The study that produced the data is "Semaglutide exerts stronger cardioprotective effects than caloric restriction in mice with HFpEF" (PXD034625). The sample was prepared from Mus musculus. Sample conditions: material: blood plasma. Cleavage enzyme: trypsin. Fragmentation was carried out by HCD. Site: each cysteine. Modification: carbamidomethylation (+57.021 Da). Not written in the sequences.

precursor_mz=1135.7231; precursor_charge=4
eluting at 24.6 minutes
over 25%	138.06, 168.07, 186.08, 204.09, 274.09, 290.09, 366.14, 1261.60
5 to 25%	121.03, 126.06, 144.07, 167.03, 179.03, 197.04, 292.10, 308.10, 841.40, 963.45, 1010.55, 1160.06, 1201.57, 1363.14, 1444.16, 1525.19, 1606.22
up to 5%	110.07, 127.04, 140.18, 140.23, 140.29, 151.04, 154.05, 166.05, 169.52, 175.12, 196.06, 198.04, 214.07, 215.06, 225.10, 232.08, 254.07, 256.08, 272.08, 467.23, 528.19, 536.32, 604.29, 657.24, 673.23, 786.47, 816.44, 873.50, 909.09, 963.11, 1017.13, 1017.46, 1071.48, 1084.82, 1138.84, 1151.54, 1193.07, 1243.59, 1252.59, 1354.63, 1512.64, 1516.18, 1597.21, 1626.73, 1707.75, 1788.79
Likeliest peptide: HSIEHFNN[Glycan:HexNAc4Hex5NeuAc1NeuGc1]NTDHSHLFTLR
Confidence in the match: high
Modifications: an N-glycan of composition HexNAc4Hex5NeuAc1NeuGc1 on N8 | Molecular formula: C185H283N39O93 | Calculated monoisotopic mass: 4538.8614 Da | Error: +0.4 ppm | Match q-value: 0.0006 | Order not fixed by the main ion series: H1-S2, I3-E4, F6-D11, H14-L15, F16-L18
Fragment ions: 110.07 imm. H, 138.06 ox HexNAc fragment, 144.07 ox HexNAc fragment, 168.07 ox HexNAc-2H2O, 175.12 y1, 186.08 ox HexNAc-H2O, 204.09 ox HexNAc, 225.10 b2, 274.09 ox NeuAc-H2O, 290.09 ox NeuGc-H2O, 292.10 ox NeuAc, 308.10 ox NeuGc, 366.14 ox HexHexNAc, 467.23 b4, 528.19 ox Hex2HexNAc, 536.32 y4, 604.29 b5, 657.24 ox HexHexNAcNeuAc, 786.47 y6, 841.40 Y1 3+, 873.50 y7, 909.09 Y2 3+, 963.11 Y3 3+, 963.45 Y3 3+ isotope, 1010.55 y8, 1017.13 Y4 3+, 1017.46 Y4 3+ isotope, 1160.06 Y0 2+, 1261.60 Y1 2+, 1363.14 Y2 2+, 1444.16 Y3 2+, 1525.19 Y4 2+, 1606.22 Y5 2+